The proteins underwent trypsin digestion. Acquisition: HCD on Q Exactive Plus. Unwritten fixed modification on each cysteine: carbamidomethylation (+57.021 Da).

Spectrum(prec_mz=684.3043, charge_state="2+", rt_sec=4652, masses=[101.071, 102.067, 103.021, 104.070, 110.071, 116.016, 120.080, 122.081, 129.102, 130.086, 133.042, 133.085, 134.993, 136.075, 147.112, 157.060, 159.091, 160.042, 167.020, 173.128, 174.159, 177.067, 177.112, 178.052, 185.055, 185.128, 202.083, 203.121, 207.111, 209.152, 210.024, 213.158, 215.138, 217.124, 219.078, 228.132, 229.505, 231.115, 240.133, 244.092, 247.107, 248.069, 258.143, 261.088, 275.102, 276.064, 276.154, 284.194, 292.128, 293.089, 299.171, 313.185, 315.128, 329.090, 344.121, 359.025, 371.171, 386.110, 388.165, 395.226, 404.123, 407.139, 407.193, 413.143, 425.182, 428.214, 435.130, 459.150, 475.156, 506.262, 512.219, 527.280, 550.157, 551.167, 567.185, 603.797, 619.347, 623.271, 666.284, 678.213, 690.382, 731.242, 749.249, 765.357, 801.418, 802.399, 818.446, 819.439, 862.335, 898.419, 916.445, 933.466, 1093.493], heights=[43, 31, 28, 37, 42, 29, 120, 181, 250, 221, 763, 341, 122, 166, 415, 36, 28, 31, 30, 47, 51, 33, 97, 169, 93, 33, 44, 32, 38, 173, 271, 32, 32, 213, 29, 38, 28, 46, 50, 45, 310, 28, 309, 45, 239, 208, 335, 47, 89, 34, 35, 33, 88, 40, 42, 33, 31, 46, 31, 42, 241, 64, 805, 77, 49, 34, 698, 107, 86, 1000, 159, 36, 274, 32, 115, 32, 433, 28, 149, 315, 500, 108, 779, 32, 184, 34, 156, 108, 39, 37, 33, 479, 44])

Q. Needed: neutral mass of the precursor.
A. 1366.594 Da; that is (m/z − 1.00728) times 2.

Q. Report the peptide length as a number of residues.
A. 11 residues in total.

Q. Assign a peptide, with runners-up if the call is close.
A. [-17.0265]-QYCDQAIVMEK (confidence 99%)

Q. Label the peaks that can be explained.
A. 101.071 [imm(Q)], 129.102 [y1-H2O], 130.086 [y1-NH3], 133.042 [imm(C(cam))], 136.075 [imm(Y)], 147.112 [y1], 185.128 [internal-AI], 203.121 [internal-VM-CO], 213.158 [internal-IV], 231.115 [internal-VM], 244.092 [internal-DQ], 247.107 [a2], 248.069 [internal-CD-CO], 258.143 [y2-H2O], 261.088 [internal-ME], 275.102 [b2], 276.064 [internal-CD], 276.154 [y2], 284.194 [internal-AIV], 313.185 [internal-QAI], 315.128 [internal-DQA], 404.123 [internal-CDQ], 407.139 [a3], 407.193 [y3], 428.214 [internal-DQAI], 435.130 [b3], 475.156 [internal-CDQA], 506.262 [y4], 550.157 [b4], 567.185 [internal-YCDQ], 619.347 [y5], 678.213 [b5], 690.382 [y6], 731.242 [b6-H2O], 749.249 [b6], 801.418 [y7-NH3], 818.446 [y7], 862.335 [b7], 916.445 [y8-NH3], 933.466 [y8], 1093.493 [y9]